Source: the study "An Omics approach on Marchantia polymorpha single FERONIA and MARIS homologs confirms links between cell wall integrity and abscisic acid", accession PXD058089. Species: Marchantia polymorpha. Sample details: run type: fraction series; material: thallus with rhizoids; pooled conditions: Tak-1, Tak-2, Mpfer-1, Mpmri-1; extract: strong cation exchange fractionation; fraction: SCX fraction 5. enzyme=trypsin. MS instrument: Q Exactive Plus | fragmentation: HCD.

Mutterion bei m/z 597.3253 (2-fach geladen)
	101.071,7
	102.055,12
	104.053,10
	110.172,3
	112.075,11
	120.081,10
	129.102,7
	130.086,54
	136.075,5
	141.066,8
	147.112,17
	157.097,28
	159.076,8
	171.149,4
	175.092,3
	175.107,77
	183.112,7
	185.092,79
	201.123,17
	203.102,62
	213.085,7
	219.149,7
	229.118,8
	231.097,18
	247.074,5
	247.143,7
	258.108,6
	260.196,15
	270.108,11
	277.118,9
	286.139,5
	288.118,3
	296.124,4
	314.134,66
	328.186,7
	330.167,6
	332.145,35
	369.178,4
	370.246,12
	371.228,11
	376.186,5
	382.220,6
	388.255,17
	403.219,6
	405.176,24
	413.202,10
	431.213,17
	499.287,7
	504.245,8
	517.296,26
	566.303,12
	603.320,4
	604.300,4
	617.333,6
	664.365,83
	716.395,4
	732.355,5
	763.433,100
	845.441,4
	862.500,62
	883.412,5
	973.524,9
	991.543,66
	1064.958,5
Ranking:
1. TTEVVFEQLK (99%)
Mods: none | Theoretical neutral mass: 1192.6340 Da | Mass error: +1.8 ppm | Matched intensity: 86% | Bond coverage: 8 of 9 | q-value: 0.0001 | Precursor neutral mass: 1192.636 Da | Residues whose order the peaks leave open: none
Marked peaks:
	101.071,7 (immonium Q)
	102.055,12 (immonium E)
	104.053,10 (none)
	110.172,3 (none)
	112.075,11 (none)
	120.081,10 (immonium F)
	129.102,7 (y1-H2O)
	130.086,54 (y1-NH3)
	136.075,5 (none)
	141.066,8 (none)
	147.112,17 (y1)
	157.097,28 (none)
	159.076,8 (none)
	171.149,4 (none)
	175.092,3 (none)
	175.107,77 (a2)
	183.112,7 (none)
	185.092,79 (b2-H2O)
	201.123,17 (internal EV-CO)
	203.102,62 (b2)
	213.085,7 (internal TE-H2O)
	219.149,7 (internal VF-CO)
	229.118,8 (internal EV)
	231.097,18 (internal TE)
	247.074,5 (none)
	247.143,7 (internal VF)
	258.108,6 (internal EQ)
	260.196,15 (y2)
	270.108,11 (none)
	277.118,9 (internal FE)
	286.139,5 (none)
	288.118,3 (none)
	296.124,4 (none)
	314.134,66 (b3-H2O)
	328.186,7 (internal EVV)
	330.167,6 (internal TEV)
	332.145,35 (b3)
	369.178,4 (none)
	370.246,12 (y3-H2O)
	371.228,11 (y3-NH3)
	376.186,5 (internal VFE)
	382.220,6 (y6++)
	388.255,17 (y3)
	403.219,6 (a4)
	405.176,24 (internal FEQ)
	413.202,10 (b4-H2O)
	431.213,17 (b4)
	499.287,7 (y4-H2O)
	504.245,8 (internal VFEQ)
	517.296,26 (y4)
	566.303,12 (none)
	603.320,4 (none)
	604.300,4 (none)
	617.333,6 (none)
	664.365,83 (y5)
	716.395,4 (none)
	732.355,5 (none)
	763.433,100 (y6)
	845.441,4 (none)
	862.500,62 (y7)
	883.412,5 (none)
	973.524,9 (y8-H2O)
	991.543,66 (y8)
	1064.958,5 (none)